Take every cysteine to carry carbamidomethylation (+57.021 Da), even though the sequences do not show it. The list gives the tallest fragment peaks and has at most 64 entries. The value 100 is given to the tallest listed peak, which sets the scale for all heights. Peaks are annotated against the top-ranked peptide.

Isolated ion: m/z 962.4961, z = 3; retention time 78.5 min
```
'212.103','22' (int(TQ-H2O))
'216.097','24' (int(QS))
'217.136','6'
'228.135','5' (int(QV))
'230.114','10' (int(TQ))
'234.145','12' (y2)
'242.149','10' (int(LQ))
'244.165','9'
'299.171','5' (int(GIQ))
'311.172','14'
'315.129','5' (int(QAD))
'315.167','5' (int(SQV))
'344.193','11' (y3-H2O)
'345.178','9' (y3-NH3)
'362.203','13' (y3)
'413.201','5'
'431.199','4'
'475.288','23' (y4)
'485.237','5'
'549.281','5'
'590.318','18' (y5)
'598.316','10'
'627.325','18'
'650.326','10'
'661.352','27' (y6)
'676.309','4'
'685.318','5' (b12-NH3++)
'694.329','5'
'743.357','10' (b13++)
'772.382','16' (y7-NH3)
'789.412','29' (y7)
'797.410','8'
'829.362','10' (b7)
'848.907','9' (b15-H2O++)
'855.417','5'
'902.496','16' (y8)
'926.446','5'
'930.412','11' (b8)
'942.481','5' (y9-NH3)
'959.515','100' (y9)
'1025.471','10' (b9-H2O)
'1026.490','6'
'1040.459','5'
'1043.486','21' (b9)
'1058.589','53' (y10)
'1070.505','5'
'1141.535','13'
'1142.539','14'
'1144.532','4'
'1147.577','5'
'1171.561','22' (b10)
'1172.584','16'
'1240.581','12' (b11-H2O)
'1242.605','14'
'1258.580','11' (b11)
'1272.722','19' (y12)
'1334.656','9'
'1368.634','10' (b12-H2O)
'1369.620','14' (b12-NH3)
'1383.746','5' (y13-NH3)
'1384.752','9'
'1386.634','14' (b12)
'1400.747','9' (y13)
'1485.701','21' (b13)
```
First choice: STQNNFHTLQSQVQTLVGIQADLQSK (99%)
PTMs: none | Calculated mass: 2884.4679 Da | Precursor error: -0.5 ppm | Share of listed intensity explained: 75% | Bond coverage: 17 of 25 | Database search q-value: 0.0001 | Precursor neutral mass: 2884.466 Da | Residues whose order the peaks leave open: S1-H7, T15-L16, S25-K26
Further peaks fit a co-eluting peptide: MLGEYQGYNPTVDSSVTNEFTTAAMR (3+), giving b4 at 431.20 | y5 at 549.28 | y6 at 650.33 | y8 at 926.45 | y10 at 1141.54

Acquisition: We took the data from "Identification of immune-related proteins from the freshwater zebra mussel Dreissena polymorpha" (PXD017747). The biological material was derived from Dreissena polymorpha. Digested with trypsin. Acquisition instrument: Q Exactive HF.